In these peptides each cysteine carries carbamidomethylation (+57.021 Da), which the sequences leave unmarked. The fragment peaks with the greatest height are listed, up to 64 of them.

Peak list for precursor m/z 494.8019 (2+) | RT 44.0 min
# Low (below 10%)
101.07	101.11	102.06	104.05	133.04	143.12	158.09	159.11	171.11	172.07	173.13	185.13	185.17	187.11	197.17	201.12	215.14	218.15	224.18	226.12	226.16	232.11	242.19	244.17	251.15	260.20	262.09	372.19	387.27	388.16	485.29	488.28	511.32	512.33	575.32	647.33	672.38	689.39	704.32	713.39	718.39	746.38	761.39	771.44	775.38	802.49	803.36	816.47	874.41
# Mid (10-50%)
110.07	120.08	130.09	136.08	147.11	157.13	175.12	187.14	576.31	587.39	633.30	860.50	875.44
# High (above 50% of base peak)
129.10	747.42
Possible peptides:
* KLCTVIVR 0.99
Mods: only the fixed ones
Calculated monoisotopic mass: 987.5899 Da
Share of listed intensity explained: 25%
Bonds covered: 5 of 7
From protein: Poly [ADP-ribose] polymerase (DPMN_168262, A0A9D4F637)
Measured neutral mass: 987.589 Da
Order not fixed by the main ion series: T4-V5, I6-V7
Peak identities: 101.11 a1+; 133.04 imm(C(cam)); 158.09 y1-NH3+; 175.12 y1+; 224.18 b2-H2O+; 242.19 b2+; 387.27 y3+; 587.39 y5+; 747.42 y6+; 860.50 y7+

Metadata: Sample: Dreissena rostriformis bugensis. Quagga mussels (Dreissena bugensis) were exposed for nine days to microplastic particles of polyamide, polyethylene terephthalate, polystyrene or polylactic acid, or to ground mussel shell as a natural particle control. Behaviour, antioxidant enzyme activity and the digestive gland proteome were compared between exposure groups. Experimental condition: material: digestive gland. The enzyme used for digestion was trypsin. Data were collected on Q Exactive HF-X.